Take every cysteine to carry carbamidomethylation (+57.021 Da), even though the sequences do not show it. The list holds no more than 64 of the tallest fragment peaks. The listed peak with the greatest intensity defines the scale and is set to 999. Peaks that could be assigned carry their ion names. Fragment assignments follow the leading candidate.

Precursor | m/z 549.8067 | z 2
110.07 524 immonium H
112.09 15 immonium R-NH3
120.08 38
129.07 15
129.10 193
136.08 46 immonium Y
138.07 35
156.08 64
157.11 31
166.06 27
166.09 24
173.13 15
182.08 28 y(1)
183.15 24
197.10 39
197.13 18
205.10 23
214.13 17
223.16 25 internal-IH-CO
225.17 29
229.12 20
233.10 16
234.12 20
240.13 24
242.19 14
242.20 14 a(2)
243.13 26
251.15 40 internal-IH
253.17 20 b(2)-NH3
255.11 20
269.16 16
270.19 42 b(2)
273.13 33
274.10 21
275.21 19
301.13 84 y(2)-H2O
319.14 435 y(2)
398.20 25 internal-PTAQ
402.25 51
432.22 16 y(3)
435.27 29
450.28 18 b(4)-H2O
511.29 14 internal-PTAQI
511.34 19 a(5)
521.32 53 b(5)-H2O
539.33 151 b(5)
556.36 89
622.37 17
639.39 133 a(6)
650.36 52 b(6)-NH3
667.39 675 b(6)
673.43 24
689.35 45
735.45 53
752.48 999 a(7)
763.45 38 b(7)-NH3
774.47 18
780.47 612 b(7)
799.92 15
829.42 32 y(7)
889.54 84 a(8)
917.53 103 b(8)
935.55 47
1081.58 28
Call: RLPTAQIHY
Confidence: 99%
Close rivals: none
Modified residues: none
Chemical formula: C50H79N15O13
Matched intensity: 78%
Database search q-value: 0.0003
Organism: Caenorhabditis elegans
Observed mass: 1097.599 Da

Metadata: The analysed material came from Caenorhabditis elegans. Recorded for this sample: strain: syp-4::ha(ie29); gfp::cosa-1(meIs8); genotype: HA-tagged SYP-4, GFP-tagged COSA-1; material: meiotic nuclei from germline; time: young adult (48 hours after L1); medium: peptone-enriched nematode growth medium with E. coli OP50; treatment: bait: anti-HA antibody (SYP-4::HA); extract: anti-HA immunoprecipitation, in-gel digestion. Peptides were generated by digestion with chymotrypsin.